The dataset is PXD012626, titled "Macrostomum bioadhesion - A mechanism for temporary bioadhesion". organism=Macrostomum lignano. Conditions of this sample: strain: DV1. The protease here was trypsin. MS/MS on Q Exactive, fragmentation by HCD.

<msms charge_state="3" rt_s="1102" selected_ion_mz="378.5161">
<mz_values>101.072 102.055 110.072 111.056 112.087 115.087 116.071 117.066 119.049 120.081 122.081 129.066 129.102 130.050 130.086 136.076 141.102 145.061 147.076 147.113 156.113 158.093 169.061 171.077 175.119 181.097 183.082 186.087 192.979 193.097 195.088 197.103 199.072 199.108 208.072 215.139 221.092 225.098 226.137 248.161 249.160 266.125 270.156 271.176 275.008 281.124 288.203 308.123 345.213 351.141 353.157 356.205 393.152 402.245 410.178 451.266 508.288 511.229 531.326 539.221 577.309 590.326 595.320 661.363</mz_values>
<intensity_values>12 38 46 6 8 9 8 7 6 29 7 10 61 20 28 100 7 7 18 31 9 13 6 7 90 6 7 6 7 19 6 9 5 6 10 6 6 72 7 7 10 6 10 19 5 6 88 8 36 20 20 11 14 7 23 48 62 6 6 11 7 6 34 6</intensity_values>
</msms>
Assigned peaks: 136.076 [immonium Y]; 175.119 [y1]; 288.203 [y2]; 225.098 [b2]; 508.288 [y4]; 451.266 [y3]; 110.072 [immonium H]; 102.055 [immonium E]; 595.320 [y5]; 410.178 [b4]; 353.157 [b3]; 193.097 [GY-CO internal]; 271.176 [y2-NH3]; 393.152 [b4-NH3]; 158.093 [y1-NH3]; 101.072 [immonium Q]; 539.221 [b5]; 197.103 [a2]; 308.123 [SGY internal]; 112.087 [immonium R-NH3]; 577.309 [y5-H2O]; 117.066 [SG-CO internal]; 145.061 [SG internal]; 226.137 [y3++]; 511.229 [a5]; 186.087 [QG internal]; 221.092 [GY internal]; 266.125 [HQ internal]
Peptide call: SHQGESGYIR
Reliability: high, 99%
Formula: C47H72N16O17 | Monoisotopic mass: 1132.5261 Da | Mass error: +0.3 ppm | Explained intensity: 64% | Bonds covered: 8 of 9 | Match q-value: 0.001 | Neutral mass: 1132.526 Da | Order taken from the database: S1-H2